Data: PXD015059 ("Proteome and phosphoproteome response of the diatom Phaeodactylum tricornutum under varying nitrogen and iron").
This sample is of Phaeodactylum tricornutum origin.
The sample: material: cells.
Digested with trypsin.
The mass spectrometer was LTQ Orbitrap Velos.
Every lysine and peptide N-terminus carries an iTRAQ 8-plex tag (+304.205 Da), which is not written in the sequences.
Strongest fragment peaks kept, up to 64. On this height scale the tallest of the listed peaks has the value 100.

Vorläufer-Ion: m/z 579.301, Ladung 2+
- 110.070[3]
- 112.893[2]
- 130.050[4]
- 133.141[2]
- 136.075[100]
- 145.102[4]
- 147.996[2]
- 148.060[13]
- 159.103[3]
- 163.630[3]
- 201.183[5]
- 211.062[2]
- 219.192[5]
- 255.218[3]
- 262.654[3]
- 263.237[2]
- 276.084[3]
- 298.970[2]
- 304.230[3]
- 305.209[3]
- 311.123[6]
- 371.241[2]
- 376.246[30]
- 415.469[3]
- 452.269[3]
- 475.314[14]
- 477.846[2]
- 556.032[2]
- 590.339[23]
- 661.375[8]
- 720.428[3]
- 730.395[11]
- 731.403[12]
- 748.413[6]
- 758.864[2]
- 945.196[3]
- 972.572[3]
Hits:
- AVDASVYE [firm]
Modifications: only the fixed ones
Share of listed intensity explained: 73%
Backbone bonds with an ion: 7 of 7
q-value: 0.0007
Neutral mass: 1156.587 Da
What each peak is:
immonium Y: 136.075
b1: 376.246
b3: 590.339
b2: 475.314
y1: 148.060
b5-18: 730.395
b4: 661.375
y2: 311.123
b5: 748.413
y1-18: 130.050
cleaved tag: 305.209